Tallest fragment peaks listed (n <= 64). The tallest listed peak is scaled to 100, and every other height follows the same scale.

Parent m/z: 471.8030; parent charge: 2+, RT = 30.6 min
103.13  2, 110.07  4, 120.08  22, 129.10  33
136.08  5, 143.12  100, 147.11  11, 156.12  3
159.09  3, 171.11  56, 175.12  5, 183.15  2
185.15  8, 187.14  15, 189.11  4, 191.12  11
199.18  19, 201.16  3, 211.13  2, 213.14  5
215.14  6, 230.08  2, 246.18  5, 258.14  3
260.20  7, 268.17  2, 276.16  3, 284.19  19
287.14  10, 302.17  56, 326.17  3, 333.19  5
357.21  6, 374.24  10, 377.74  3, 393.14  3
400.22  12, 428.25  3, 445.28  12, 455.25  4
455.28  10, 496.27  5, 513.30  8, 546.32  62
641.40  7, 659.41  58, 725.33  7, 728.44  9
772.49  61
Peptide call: AVLLTANLK - very high
PTMs: none
Error: +0.5 ppm
Explained intensity: 61%
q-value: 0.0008
Neutral mass: 941.591 Da
Stretches of unproven order: A1-V2
Fragment assignments:
  147.11 y1 +K
  260.20 y2 +L
  374.24 y3 +N
  445.28 y4 +A
  546.32 y5 +T
  659.41 y6 +L
  772.49 y7 +L
  284.19 b3 +AVL
  129.10 y1-H2O
  357.21 y3-NH3
  428.25 y4-NH3
  641.40 y6-H2O
  377.74 y7-H2O^2
  143.12 a2
  187.14 int(LT-CO)
  215.14 int(LT)
  287.14 int(TAN)
  400.22 int(LTAN)

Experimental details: The proteins were cleaved with trypsin.